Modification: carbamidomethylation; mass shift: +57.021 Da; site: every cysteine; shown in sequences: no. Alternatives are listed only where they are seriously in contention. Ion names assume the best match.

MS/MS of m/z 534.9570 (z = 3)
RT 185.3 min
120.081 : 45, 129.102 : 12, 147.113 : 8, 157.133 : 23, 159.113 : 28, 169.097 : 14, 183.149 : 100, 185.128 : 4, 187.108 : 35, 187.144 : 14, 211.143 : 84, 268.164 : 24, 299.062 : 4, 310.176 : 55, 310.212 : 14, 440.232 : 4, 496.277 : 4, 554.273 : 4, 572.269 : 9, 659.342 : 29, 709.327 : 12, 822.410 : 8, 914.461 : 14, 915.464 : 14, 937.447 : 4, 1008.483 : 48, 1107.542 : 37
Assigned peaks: {"120.081": "immonium F", "129.102": "y1-H2O", "147.113": "y1", "159.113": "a2", "169.097": "b2-H2O", "183.149": "internal-PL-CO", "187.108": "b2", "211.143": "internal-PL", "268.164": "b3-H2O", "310.176": "y2", "310.212": "internal-VPL", "496.277": "internal-PLVAD", "554.273": "y9++", "572.269": "y4", "659.342": "y11++", "709.327": "y5", "822.410": "y6", "937.447": "y7", "1008.483": "y8", "1107.542": "y9"}
Proposed sequence: VSVPLVADIHFDYK
Confidence: 0.99
Alternative assignments: none found
Molecular formula: C76H115N17O21
Calculated mass: 1601.8453 Da
Precursor error: +2.4 ppm
Backbone bonds with an ion: 10 of 13
Stretches of unproven order: V1-S2, P4-L5, F11-D12

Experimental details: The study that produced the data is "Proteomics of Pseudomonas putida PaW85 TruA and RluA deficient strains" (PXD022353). Material from Pseudomonas putida KT2440 was analysed. Experimental condition: strain: PaW85 (KT2440 isogenic); material: whole cells; genotype: rluA deletion; medium: M9 glucose + casamino acids; time: mid-log phase. Enzymatic digestion was performed using trypsin. Spectra were acquired on LTQ Orbitrap XL.